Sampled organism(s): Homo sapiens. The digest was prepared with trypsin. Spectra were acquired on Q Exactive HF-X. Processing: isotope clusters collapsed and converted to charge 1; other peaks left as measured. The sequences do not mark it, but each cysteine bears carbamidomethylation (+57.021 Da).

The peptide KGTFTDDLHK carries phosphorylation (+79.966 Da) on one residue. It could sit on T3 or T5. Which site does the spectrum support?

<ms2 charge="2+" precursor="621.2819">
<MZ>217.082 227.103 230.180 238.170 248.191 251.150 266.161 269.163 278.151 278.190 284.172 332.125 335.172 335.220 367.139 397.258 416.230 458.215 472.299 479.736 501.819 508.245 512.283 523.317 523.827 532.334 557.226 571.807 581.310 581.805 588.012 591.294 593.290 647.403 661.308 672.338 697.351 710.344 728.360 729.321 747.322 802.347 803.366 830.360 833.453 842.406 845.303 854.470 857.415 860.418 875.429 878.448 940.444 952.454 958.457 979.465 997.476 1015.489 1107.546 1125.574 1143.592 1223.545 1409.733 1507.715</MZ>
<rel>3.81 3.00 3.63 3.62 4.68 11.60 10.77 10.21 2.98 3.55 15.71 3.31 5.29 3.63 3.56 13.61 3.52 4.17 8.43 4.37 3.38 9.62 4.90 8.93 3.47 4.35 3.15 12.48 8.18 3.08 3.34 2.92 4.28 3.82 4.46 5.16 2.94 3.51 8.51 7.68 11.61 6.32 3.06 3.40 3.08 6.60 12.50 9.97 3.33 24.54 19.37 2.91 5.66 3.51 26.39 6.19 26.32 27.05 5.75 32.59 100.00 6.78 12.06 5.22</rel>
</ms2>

It is on T3, making the peptide KGT(ph)FTDDLHK. The observation of b3 at 367.139, y6 at 728.360 and y7 at 875.429 is consistent with T3 and inconsistent with T5.

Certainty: very high, 99%
Fragment annotation: 266.161 = y2-H2O; 269.163 = b3-H3PO4; 284.172 = y2; 367.139 = b3; 397.258 = y3; 416.230 = b4-H3PO4; 479.736 = y8-H3PO4^2; 508.245 = y9-H3PO4^2; 512.283 = y4; 710.344 = y6-H2O; 728.360 = y6; 747.322 = b7-H3PO4; 845.303 = b7; 857.415 = y7-H2O; 860.418 = b8-H3PO4; 875.429 = y7; 958.457 = y8-H3PO4; 997.476 = b9-H3PO4; 1015.489 = y9-H3PO4